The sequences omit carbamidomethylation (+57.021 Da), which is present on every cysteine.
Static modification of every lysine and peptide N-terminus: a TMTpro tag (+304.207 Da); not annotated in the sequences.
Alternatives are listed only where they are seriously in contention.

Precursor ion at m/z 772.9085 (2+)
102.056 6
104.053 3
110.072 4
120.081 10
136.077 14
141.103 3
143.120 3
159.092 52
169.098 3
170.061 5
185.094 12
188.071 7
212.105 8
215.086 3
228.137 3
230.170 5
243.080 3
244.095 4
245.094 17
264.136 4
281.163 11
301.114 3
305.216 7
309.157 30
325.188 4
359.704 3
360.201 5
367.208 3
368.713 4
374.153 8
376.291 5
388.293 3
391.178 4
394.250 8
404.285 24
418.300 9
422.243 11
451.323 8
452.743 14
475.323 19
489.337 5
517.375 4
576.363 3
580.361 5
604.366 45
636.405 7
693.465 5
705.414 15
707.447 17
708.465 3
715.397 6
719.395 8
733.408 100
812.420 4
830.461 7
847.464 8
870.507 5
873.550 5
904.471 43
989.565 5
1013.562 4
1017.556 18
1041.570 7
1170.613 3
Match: VAEEPPNLWW, 99%
Chemical formula: C68[13C]7H106N14[15N]2O19
Share of listed intensity explained: 53%
Backbone bonds with an ion: 7 of 9
Protein: F-box and leucine-rich repeat protein 18 (Fbxl18, E9PYR1)
Interpreted peaks:
102.056,E immonium
159.092,W immonium
212.105,PN internal
228.137,NL internal
305.216,tag ion
309.157,PPN internal
325.188,PNL internal
376.291,a1
391.178,y2
404.285,b1
422.243,PPNL internal
475.323,b2
604.366,b3
705.414,a4
715.397,b4-H2O
733.408,b4
812.420,y6
830.461,b5
1013.562,a7
1041.570,b7
Looks chimeric with: LFAAYNEGIINLLEK, 3+, precursor 772.79. Ions: y1 451.323, b3 636.405, b4 707.447, b5 870.507, b8 1170.613

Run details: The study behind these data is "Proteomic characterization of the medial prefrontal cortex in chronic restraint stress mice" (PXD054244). The sample originates from Mus musculus. Experimental condition: material: medial prefrontal cortex. Proteolysis: trypsin. Acquired on Orbitrap Fusion Lumos.